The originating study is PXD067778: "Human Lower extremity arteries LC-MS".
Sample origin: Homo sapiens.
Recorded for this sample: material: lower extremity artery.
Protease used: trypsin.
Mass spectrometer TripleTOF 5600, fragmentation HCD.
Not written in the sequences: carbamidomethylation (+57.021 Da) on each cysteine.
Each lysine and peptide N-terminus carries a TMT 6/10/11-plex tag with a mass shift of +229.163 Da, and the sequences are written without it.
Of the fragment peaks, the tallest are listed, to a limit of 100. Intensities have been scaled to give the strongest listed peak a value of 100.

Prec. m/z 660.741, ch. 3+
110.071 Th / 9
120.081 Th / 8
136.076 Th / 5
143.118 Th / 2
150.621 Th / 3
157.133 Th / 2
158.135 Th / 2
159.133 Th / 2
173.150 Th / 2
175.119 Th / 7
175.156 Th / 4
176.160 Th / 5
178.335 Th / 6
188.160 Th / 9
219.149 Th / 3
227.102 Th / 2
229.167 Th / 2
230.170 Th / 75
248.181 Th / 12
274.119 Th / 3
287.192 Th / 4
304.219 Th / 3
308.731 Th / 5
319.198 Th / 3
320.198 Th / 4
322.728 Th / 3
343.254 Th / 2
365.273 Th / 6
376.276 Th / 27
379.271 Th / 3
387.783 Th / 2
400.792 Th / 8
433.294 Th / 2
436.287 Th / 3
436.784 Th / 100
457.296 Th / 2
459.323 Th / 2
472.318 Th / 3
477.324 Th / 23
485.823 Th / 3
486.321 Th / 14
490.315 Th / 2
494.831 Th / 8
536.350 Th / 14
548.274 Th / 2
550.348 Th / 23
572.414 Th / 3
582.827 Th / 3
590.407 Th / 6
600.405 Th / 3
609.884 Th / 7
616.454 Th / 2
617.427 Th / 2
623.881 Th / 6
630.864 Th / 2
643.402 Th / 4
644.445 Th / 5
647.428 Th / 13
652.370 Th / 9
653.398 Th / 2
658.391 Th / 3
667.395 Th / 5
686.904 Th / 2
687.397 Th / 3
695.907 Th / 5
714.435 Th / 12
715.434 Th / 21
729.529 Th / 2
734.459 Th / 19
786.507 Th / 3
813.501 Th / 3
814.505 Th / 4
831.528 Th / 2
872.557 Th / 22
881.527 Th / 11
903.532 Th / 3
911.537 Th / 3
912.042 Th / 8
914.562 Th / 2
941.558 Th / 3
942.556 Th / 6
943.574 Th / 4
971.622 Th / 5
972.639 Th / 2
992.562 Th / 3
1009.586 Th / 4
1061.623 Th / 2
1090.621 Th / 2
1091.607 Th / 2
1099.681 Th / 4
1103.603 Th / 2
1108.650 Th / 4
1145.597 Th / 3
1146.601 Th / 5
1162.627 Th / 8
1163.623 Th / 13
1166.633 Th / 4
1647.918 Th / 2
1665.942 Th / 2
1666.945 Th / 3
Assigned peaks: b4 2+ at 436.784 | whole tag at 230.170 | y1 at 376.276 | y2 at 477.324 | b6 2+ at 550.348 | b4 at 872.557 | y5 at 734.459 | b5 2+ at 486.321 | y4 at 647.428 | y6 at 881.527 | imm(F) at 120.081 | b7 2+ at 623.881 | y3 at 590.407 | b9 2+ at 695.907 | b8 2+ at 667.395 | b2 at 644.445 | b5 at 971.622 | y8 at 1108.650 | b6 at 1099.681 | y7 at 1009.586 | b1 at 287.192 | b9-NH3 2+ at 687.397 | b2 2+ at 322.728 | y7-NH3 at 992.562 | b3 2+ at 379.271 | b8-H2O 2+ at 658.391 | b9-H2O 2+ at 686.904 | a2 at 616.454
Peptide: GKLDVQFSGLTK
Certainty: 99%
Modified residues: only the fixed ones | Molecular formula: C82[13C]12H157N18[15N]3O24 | Theoretical neutral mass: 1979.2024 Da | Intensity explained: 56% | Backbone bonds with an ion: 11 of 11 | Protein match: Filamin-A (FLNA, P21333) | Taxon: Homo sapiens | Neutral mass: 1979.201 Da